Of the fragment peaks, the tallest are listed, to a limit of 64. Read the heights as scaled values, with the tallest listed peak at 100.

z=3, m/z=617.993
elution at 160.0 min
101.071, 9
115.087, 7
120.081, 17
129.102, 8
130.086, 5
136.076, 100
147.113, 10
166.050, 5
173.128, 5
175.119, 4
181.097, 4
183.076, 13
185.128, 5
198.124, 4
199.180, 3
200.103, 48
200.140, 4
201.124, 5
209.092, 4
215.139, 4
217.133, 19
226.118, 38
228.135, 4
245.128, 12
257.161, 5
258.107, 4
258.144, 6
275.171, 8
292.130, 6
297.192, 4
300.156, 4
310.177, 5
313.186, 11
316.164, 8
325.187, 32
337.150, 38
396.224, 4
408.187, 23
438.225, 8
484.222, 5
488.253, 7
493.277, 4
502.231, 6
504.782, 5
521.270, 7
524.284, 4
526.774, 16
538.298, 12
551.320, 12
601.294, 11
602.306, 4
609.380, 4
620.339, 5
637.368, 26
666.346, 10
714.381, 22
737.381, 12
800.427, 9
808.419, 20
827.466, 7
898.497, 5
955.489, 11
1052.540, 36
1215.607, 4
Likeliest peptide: AQLPQVYPFAADLYQK
Match probability: 0.99
Modified residues: none | Molecular formula: C88H130N20O24 | Monoisotopic mass: 1850.9567 Da | Cleavages seen: 12 of 15 | Source protein: Ras GTPase-activating-like protein IQGAP1 (IQGAP1, P46940) | Observed mass: 1850.957 Da | Order not fixed by the main ion series: A1-Q2, P4-Q5, L13-Y14
Assignments: 136.076 = immonium Y, 200.103 = b2, 226.118 = internal-PQ, 1052.540 = y9, 325.187 = internal-PQV, 637.368 = b6, 808.419 = y7, 217.133 = internal-PF-CO, 120.081 = immonium F, 526.774 = y9++, 183.076 = b2-NH3, 737.381 = y6, 538.298 = b5, 245.128 = internal-PF, 551.320 = y4, 955.489 = y8, 313.186 = b3, 666.346 = y5, 147.113 = y1, 800.427 = b7, 101.071 = immonium Q, 129.102 = y1-H2O, 316.164 = internal-PFA, 275.171 = y2, 521.270 = b5-NH3, 488.253 = internal-PQVY, 502.231 = internal-PFAAD, 258.144 = y2-NH3, 292.130 = internal-YQ, 130.086 = y1-NH3, 620.339 = b6-NH3, 257.161 = y2-H2O, 228.135 = internal-QV, 258.107 = internal-AAD, 1215.607 = y10, 198.124 = internal-PQ-CO, 200.140 = internal-QV-CO, 300.156 = internal-ADL

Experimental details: Species of origin: Homo sapiens. Sample conditions: material: prostate tissue, FFPE radical prostatectomy; method: Super-SILAC spike-in standard, Q Exactive; extract: whole cell protein extract, FASP digest, SAX fractionation. Peptide fragmentation: HCD.